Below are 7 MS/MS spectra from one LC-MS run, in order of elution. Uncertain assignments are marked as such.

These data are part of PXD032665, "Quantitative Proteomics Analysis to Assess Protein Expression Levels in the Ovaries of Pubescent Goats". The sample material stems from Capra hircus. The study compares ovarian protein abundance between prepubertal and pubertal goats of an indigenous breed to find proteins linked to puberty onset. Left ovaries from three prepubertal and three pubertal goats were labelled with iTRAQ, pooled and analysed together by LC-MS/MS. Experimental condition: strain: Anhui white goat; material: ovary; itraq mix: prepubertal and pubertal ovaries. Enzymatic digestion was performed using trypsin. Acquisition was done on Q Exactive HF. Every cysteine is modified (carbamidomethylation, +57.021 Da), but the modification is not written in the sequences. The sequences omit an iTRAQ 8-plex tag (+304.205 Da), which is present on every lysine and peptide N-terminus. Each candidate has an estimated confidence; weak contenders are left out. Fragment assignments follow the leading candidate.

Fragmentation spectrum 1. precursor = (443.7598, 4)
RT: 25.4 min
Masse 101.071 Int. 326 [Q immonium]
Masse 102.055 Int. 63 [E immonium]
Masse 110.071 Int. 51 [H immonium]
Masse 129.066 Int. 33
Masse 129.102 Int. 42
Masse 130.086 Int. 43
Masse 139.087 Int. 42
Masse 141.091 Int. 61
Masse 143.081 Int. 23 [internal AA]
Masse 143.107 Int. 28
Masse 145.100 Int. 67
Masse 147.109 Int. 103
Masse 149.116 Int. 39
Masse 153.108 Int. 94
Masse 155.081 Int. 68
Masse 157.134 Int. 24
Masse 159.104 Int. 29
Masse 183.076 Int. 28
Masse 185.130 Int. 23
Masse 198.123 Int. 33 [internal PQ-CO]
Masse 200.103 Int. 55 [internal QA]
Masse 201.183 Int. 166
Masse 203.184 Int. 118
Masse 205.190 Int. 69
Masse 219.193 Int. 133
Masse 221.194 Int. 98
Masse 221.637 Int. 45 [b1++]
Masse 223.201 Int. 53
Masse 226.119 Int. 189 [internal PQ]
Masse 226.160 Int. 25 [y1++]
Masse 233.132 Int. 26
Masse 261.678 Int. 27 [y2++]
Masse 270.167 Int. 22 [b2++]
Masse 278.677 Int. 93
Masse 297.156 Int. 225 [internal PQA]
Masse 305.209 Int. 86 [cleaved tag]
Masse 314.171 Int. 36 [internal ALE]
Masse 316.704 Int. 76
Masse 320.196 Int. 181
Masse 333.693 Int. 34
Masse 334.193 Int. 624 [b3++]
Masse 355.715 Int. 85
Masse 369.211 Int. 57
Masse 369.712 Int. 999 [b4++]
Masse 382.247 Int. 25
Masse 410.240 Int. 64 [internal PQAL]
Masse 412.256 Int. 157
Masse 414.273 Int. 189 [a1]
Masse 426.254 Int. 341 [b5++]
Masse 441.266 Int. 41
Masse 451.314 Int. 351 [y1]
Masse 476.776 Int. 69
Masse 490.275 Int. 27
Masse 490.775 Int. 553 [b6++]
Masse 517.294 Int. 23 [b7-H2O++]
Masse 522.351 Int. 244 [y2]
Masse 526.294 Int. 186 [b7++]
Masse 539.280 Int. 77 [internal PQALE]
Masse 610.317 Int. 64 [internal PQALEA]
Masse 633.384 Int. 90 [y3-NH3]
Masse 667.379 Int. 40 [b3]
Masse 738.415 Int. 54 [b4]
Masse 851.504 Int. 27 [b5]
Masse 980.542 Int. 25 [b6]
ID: HPQALEAAQAK (very high, 99%)
Intensity explained: 70%

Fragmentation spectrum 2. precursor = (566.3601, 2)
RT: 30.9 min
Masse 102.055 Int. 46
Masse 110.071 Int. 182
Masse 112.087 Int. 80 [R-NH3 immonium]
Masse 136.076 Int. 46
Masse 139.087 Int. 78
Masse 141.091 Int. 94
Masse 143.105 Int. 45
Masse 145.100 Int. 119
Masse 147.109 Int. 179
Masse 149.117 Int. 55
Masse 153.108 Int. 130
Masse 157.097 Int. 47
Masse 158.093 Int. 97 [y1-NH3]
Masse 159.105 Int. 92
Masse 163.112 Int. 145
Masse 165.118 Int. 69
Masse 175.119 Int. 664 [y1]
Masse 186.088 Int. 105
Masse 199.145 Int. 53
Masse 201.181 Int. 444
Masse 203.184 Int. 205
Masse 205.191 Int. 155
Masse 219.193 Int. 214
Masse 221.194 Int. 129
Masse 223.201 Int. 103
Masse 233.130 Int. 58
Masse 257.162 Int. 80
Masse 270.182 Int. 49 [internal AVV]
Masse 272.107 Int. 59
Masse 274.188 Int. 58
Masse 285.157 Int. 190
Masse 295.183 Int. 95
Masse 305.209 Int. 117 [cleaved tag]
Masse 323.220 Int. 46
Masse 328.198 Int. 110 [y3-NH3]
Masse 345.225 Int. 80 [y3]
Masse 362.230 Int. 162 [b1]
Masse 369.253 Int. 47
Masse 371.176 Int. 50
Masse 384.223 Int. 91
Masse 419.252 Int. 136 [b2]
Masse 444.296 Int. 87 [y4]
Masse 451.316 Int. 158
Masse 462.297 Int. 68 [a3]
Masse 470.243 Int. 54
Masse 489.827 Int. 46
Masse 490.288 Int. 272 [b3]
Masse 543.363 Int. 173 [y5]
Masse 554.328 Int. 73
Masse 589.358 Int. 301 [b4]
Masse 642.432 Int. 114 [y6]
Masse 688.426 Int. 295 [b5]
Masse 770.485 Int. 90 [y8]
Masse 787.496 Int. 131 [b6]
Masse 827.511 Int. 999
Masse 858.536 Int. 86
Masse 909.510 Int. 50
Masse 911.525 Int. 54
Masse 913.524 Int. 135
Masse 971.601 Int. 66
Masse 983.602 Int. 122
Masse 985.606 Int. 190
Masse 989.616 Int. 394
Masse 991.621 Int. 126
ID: GGAVVVLGR (very high, 99%)
Intensity explained: 33%

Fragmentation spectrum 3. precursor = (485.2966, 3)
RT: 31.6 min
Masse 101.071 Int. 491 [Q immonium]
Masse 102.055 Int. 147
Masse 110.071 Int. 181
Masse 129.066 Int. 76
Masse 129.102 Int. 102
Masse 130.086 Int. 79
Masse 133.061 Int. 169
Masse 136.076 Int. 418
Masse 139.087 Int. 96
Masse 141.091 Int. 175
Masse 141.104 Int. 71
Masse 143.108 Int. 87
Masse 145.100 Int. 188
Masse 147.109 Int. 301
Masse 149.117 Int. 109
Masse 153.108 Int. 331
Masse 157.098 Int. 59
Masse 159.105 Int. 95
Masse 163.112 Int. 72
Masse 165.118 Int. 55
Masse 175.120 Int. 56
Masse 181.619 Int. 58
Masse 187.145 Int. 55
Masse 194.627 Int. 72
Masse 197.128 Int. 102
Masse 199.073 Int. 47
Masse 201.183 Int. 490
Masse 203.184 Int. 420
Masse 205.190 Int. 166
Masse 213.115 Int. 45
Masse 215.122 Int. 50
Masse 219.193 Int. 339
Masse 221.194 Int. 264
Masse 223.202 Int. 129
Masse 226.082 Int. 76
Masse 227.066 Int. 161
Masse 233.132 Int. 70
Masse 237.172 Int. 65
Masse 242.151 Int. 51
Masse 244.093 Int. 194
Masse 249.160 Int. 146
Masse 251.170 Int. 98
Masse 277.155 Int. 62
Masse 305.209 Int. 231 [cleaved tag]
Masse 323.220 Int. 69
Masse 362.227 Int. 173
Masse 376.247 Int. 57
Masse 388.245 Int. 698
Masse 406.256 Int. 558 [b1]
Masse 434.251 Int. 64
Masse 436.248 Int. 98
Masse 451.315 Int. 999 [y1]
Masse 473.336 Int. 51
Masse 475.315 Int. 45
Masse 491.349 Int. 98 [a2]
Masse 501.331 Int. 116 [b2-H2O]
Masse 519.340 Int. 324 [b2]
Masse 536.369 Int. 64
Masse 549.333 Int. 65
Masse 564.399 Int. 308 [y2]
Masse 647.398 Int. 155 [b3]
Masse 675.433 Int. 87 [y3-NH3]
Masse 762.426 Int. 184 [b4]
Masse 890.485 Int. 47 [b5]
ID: TLQDQLK (moderate, 80%); alternatively TLQDQIK (very low, 15%)
Leucine and isoleucine cannot be told apart here.

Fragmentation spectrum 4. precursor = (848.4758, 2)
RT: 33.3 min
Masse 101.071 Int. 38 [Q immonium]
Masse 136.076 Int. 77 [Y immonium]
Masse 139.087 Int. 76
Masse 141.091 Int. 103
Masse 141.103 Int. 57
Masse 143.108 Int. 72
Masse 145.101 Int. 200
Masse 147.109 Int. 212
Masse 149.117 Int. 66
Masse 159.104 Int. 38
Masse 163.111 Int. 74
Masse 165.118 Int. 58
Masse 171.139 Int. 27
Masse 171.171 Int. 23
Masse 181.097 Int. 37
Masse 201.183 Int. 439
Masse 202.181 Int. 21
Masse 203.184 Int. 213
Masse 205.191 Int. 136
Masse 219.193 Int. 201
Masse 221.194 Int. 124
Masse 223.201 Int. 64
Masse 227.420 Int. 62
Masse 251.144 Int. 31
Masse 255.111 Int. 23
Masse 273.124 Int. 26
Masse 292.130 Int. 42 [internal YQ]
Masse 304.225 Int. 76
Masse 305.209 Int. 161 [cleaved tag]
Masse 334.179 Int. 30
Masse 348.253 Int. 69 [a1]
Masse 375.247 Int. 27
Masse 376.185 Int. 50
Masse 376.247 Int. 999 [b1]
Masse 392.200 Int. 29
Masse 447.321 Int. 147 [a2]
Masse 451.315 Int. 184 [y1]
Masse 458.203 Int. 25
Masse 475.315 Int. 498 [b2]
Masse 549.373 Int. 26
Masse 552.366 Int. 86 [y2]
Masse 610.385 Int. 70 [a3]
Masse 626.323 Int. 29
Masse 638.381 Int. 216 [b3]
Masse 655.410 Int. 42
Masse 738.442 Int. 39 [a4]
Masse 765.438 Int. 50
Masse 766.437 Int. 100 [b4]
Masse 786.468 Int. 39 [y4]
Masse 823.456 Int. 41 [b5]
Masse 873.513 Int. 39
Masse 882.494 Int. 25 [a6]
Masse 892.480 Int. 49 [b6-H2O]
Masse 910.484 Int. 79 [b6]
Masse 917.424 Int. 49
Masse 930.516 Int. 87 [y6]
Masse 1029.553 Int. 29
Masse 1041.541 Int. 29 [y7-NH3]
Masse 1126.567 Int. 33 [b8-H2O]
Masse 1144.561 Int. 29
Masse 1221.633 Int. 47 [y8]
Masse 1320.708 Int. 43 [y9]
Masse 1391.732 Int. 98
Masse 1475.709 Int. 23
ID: AVYQGSFSTK (very high, 99%)
Intensity explained: 51%

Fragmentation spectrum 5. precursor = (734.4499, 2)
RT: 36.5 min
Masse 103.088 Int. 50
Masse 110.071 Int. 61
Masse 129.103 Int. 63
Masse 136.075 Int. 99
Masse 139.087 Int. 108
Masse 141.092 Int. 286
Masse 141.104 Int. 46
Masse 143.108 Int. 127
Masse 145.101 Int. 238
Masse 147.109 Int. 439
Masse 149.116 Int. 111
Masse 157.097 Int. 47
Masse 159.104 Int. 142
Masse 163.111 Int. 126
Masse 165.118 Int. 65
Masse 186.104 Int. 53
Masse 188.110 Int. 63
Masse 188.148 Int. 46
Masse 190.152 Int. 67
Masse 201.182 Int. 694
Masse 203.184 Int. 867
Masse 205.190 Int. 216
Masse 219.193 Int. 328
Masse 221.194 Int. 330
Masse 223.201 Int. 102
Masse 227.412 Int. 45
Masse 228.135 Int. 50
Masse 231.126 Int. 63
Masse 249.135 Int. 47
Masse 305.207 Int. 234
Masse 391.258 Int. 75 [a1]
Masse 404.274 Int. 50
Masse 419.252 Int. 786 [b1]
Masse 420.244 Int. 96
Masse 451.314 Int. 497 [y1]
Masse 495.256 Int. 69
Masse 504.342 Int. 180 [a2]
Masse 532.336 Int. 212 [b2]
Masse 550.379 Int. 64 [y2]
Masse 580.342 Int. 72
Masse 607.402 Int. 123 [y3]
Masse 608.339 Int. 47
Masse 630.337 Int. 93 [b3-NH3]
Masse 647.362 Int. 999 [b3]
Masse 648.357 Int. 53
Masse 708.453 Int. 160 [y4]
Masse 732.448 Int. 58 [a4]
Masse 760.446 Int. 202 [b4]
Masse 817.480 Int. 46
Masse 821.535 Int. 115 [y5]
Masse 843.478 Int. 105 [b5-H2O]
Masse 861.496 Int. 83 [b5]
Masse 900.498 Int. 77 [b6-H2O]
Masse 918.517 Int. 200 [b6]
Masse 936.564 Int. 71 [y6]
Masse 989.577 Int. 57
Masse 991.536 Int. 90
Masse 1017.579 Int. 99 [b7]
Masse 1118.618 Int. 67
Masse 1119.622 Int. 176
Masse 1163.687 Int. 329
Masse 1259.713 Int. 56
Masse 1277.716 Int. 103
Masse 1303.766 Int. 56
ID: NLDITGVK (very high, 99%)
Intensity explained: 39%

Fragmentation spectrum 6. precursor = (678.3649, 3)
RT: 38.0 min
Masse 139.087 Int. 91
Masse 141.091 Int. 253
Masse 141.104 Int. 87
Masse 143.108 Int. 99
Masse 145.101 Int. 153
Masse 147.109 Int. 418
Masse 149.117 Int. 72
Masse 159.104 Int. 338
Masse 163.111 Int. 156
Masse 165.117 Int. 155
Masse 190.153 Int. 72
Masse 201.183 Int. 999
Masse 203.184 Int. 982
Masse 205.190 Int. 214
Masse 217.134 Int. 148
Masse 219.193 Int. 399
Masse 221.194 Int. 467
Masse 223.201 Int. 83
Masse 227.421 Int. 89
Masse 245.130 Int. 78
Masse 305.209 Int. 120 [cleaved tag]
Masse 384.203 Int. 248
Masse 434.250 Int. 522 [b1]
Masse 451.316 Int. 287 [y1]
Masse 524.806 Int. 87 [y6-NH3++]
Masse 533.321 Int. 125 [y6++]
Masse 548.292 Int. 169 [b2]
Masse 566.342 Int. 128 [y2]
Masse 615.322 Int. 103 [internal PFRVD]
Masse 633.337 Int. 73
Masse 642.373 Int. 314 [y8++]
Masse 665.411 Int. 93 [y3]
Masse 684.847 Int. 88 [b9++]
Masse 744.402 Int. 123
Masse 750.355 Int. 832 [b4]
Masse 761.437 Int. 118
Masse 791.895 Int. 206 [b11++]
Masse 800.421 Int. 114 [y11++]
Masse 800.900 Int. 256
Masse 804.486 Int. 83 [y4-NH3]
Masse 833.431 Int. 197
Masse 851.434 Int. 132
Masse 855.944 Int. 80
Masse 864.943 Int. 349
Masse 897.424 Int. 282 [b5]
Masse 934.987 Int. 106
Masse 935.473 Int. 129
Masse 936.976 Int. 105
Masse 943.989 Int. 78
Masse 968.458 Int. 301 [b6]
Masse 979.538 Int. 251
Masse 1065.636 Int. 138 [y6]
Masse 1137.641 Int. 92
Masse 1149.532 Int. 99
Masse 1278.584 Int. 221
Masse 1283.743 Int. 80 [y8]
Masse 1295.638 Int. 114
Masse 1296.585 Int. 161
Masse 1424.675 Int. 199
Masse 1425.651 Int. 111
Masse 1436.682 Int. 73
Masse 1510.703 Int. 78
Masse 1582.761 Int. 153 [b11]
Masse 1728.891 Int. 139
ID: ENSDFAPFRVDK (very high, 99%)
Intensity explained: 32%

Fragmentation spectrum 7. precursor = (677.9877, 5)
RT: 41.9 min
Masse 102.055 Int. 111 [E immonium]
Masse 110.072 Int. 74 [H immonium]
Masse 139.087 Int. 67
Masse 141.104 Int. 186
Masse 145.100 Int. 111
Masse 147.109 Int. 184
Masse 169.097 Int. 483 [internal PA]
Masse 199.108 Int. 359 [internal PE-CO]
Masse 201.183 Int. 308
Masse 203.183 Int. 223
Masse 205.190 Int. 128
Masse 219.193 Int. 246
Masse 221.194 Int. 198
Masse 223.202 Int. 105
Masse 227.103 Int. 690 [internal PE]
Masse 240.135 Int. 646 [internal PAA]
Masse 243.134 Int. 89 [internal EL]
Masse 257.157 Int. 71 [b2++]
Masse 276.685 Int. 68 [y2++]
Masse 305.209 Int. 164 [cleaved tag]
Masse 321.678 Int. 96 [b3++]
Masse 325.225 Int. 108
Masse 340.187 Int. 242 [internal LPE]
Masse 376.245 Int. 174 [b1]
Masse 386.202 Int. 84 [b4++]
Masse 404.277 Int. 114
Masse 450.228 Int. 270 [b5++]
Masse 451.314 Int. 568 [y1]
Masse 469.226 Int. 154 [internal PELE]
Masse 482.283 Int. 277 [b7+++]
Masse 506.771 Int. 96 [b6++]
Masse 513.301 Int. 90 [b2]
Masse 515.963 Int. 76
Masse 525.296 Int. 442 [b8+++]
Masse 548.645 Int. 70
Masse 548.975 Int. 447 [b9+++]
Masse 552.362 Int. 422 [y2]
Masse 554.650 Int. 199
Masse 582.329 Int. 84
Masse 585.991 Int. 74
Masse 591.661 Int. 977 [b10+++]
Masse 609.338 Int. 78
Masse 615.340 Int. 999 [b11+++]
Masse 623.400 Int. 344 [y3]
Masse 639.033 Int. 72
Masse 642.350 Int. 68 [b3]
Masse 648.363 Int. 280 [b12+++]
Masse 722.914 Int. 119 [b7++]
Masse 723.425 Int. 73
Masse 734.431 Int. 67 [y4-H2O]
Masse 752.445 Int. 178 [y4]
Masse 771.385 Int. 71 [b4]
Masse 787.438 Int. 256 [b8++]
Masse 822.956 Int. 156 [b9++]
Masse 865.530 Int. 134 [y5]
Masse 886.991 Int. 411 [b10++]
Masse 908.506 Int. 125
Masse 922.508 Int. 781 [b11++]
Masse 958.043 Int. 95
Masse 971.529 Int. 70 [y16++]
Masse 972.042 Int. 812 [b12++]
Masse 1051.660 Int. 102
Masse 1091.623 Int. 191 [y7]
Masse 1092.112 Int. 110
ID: AHEEQLKEAQAVPAALPELEATK (very high, 99%)
Intensity explained: 79%